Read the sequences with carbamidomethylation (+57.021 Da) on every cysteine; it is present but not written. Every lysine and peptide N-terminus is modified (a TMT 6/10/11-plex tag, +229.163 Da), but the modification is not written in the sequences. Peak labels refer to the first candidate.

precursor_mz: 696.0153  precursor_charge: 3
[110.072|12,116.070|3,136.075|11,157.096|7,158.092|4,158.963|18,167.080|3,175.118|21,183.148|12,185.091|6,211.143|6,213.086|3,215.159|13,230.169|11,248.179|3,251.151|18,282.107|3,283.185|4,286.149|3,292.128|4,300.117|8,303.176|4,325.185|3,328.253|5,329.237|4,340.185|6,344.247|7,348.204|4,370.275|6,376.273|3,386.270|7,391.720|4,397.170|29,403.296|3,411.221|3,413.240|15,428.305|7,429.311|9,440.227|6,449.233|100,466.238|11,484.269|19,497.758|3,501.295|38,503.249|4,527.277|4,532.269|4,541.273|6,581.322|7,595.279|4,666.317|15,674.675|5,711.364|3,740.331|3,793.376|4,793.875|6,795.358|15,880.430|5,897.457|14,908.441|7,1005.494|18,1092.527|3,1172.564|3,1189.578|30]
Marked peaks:
mz,ion
175.118,y1 +R
303.176,y2 +Q
466.238,y3 +Y
595.279,y4 +E
666.317,y5 +A
795.358,y6 +E
908.441,y7 +L
1005.494,y8 +P
503.249,y8^2+
1092.527,y9 +S
1189.578,y10 +P
793.376,y14^2+
386.270,b1 +R
501.295,b2 +D
251.151,b2^2+
348.204,b4^2+ +PP
391.720,b5^2+ +S
897.457,b6 +D
449.233,b6^2+
497.758,b7^2+ +P
541.273,b8^2+ +S
158.092,y1-NH3
286.149,y2-NH3
484.269,b2-NH3
581.322,b3-NH3
880.430,b6-NH3
440.227,b6-H2O^2+
532.269,b8-H2O^2+
157.096,internal-PS-CO
167.080,internal-PS-H2O
183.148,internal-PL-CO
185.091,internal-PS
211.143,internal-PL
213.086,internal-DP
282.107,internal-PSD-H2O
292.128,internal-YQ
300.117,internal-PSD
340.185,internal-PLE
397.170,internal-DPPS
411.221,internal-PLEA
136.075,imm Y
230.169,cleaved tag
793.875,y14^2+ isotope
Shortlist:
  RDPPSDPSPLEAEYQR - high, 99%
Modifications: only the fixed ones
Formula: C87[13C]4H141N24[15N]O31
Precursor error: -4.3 ppm
Matched intensity: 79%
Protein: Receptor-type tyrosine-protein phosphatase C (Ptprc, P06800)
Protein's organism: Mus musculus
Precursor neutral mass: 2085.024 Da

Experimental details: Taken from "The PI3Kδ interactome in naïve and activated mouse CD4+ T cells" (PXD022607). This one is from Mus musculus. Sample details: material: CD4+ T cell blasts; extract: streptavidin affinity purification; mixed: p110δ-AviTag vs control pull-down, unstimulated vs TCR-stimulated. For digestion, trypsin was used. Setup: Q Exactive Plus, HCD.